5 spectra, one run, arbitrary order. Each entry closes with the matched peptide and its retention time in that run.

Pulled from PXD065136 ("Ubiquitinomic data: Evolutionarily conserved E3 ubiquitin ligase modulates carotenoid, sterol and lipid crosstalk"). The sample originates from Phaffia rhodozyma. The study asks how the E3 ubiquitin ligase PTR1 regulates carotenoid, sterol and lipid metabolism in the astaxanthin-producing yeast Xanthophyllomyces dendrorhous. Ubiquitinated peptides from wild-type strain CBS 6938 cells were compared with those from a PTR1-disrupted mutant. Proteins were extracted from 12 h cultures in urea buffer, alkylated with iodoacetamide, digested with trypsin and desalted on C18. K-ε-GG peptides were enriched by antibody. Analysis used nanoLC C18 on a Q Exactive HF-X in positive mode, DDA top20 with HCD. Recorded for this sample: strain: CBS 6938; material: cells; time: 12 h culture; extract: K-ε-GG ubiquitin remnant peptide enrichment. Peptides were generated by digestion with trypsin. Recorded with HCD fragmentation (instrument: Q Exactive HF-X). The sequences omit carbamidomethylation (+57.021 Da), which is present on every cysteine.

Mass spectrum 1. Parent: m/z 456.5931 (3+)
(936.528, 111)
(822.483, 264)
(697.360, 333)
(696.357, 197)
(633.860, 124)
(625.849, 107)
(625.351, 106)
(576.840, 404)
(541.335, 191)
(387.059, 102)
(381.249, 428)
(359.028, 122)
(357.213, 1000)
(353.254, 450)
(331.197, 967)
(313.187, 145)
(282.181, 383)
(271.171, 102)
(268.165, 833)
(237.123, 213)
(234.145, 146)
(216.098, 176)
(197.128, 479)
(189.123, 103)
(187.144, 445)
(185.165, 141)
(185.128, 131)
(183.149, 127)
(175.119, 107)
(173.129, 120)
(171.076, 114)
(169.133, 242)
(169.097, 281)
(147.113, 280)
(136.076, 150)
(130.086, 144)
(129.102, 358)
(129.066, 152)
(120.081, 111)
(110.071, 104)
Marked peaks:
* 129.102 = y1-H2O
* 130.086 = y1-NH3
* 147.113 = y1
* 216.098 = b2
* 234.145 = y2
* 271.171 = y5(2+)
* 282.181 = internal PIA
* 313.187 = y3-H2O
* 331.197 = y3
* 541.335 = y5
* 576.840 = y11(2+)
* 625.351 = y12-NH3(2+)
* 625.849 = y12-NH3(2+) 13C
* 633.860 = y12(2+)
Rank 1: TNSSRPIAPLPSK (prob. 0.99)
RT: 28.7 min

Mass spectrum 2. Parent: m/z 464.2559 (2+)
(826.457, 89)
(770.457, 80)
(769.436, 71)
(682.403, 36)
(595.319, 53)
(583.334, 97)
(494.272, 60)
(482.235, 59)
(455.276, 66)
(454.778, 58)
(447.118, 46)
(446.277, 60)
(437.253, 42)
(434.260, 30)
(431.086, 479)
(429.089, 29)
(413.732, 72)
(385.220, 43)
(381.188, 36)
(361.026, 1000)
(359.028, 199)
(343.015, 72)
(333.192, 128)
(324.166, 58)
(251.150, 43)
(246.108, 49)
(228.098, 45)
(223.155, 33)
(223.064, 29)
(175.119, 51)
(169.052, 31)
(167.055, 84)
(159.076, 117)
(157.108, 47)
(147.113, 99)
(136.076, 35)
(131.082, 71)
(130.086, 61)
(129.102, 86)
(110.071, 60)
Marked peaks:
* 110.071 = imm H
* 129.102 = y1-H2O
* 130.086 = y1-NH3
* 131.082 = a2
* 147.113 = y1
* 159.076 = b2
* 228.098 = b3-H2O
* 246.108 = b3
* 324.166 = internal SVH
* 333.192 = y2
* 381.188 = internal GSVH
* 385.220 = y6(2+)
* 413.732 = y7(2+)
* 437.253 = internal SVHI
* 446.277 = y3
* 482.235 = b5
* 583.334 = y4
* 595.319 = b6
* 682.403 = y5
* 769.436 = y6
* 826.457 = y7
Rank 1: TGSVHIWK (prob. 0.99)
RT: 31.1 min

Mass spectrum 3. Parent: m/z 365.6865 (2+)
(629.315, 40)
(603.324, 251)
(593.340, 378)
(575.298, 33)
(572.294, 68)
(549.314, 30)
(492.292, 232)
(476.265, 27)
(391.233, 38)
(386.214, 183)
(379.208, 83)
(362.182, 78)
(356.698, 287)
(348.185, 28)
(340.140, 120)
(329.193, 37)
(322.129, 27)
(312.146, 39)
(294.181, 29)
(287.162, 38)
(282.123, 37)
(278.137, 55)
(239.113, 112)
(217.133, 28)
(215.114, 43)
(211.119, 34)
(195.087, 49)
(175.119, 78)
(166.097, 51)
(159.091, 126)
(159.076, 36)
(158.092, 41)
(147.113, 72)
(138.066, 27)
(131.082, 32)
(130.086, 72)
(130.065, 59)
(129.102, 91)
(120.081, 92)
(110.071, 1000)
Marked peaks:
* 131.082 = a2
* 158.092 = y1-NH3
* 159.076 = b2
* 159.091 = imm W
* 175.119 = y1
* 215.114 = y2-NH3
* 278.137 = y5-NH3(2+)
* 329.193 = y3
* 386.214 = y4
* 572.294 = y5
* 629.315 = y6
Rank 1: TGWGPGR (prob. 0.99)
RT: 23.8 min

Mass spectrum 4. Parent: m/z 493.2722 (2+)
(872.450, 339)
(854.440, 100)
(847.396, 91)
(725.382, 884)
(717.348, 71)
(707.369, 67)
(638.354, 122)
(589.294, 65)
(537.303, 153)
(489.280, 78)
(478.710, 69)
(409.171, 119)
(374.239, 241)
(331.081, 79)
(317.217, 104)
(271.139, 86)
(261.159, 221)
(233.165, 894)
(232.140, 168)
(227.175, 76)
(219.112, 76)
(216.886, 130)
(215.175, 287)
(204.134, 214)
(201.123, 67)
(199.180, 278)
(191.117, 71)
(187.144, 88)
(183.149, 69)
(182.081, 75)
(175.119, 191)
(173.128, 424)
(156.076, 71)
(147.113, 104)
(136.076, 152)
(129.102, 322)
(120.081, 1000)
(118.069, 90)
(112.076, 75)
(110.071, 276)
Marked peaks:
* 120.081 = imm F
* 129.102 = y1-H2O
* 136.076 = imm Y
* 147.113 = y1
* 204.134 = y2
* 233.165 = a2
* 261.159 = b2
* 317.217 = y3
* 374.239 = y4
* 409.171 = internal STYG
* 537.303 = y5
* 638.354 = y6
* 707.369 = y7-H2O
* 725.382 = y7
* 854.440 = y8-H2O
* 872.450 = y8
Rank 1: IFSTYGLGK (prob. 0.99)
RT: 59.1 min

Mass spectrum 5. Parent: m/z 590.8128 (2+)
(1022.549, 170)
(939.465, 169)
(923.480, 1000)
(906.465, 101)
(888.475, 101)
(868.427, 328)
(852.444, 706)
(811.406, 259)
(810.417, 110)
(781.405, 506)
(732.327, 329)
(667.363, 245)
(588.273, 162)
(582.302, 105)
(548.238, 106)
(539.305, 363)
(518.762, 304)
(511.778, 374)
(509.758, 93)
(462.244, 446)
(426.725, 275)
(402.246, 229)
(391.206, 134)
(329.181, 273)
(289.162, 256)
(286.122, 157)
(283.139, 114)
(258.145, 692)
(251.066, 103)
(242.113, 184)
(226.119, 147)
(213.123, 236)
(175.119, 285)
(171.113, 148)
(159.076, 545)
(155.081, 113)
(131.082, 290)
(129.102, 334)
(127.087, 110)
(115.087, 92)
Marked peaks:
* 131.082 = a2
* 159.076 = b2
* 171.113 = internal AV
* 175.119 = y1
* 258.145 = b3
* 289.162 = y2
* 329.181 = b4
* 391.206 = y6(2+)
* 402.246 = y3
* 426.725 = y7(2+)
* 462.244 = y8(2+)
* 511.778 = y9(2+)
* 539.305 = y4
* 582.302 = precursor-NH3(2+)
* 667.363 = y5
* 781.405 = y6
* 852.444 = y7
* 923.480 = y8
* 1022.549 = y9
Rank 1: SAVAANQHLNR (prob. 0.99)
RT: 12.1 min